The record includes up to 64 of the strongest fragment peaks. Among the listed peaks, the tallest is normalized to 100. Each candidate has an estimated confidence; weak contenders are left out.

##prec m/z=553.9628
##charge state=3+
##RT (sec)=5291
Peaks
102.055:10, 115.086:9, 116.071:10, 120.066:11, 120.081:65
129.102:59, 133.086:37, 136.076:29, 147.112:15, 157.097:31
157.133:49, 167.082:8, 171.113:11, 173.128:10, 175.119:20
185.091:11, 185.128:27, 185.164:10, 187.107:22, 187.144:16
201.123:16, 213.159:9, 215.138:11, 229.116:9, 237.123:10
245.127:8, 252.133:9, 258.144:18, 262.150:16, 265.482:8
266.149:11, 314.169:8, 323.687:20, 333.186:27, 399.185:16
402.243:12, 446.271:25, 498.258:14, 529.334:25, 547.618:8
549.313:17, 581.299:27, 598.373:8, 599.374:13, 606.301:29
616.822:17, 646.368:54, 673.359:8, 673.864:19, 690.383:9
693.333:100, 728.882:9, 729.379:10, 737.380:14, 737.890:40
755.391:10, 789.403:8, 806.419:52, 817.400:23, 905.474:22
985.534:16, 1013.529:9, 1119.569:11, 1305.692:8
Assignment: GVTPSVDVVISC[+57.0215]LASR
Estimated confidence: 0.99
Modifications: carbamidomethylation on C12; Monoisotopic mass: 1658.8662 Da; Precursor neutral mass: 1658.867 Da; Residues whose order the peaks leave open: G1-V2, S5-V6, D7-V8
Peak labels:
175.119  y_1 +R
262.150  y_2 +S
333.186  y_3 +A
446.271  y_4 +L
606.301  y_5 +C[+57.0215]
693.333  y_6 +S
806.419  y_7 +I
905.474  y_8 +V
1119.569  y_10 +DV
1305.692  y_12 +SV
157.097  b_2 +GV
258.144  b_3 +T
755.391  b_8
245.127  y_2-NH3
789.403  y_7-NH3
737.380  b_8-H2O
129.102  a_2
314.169  int VDV
399.185  int PSVD
498.258  int PSVDV

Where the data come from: Species: Marchantia polymorpha. The sample: run type: fraction series; material: thallus with rhizoids; pooled conditions: Tak-1, Tak-2, Mpfer-1, Mpmri-1; extract: strong cation exchange fractionation; fraction: SCX fraction 7. Protease: trypsin. For these measurements the instrument was Q Exactive Plus and fragmentation was done by HCD.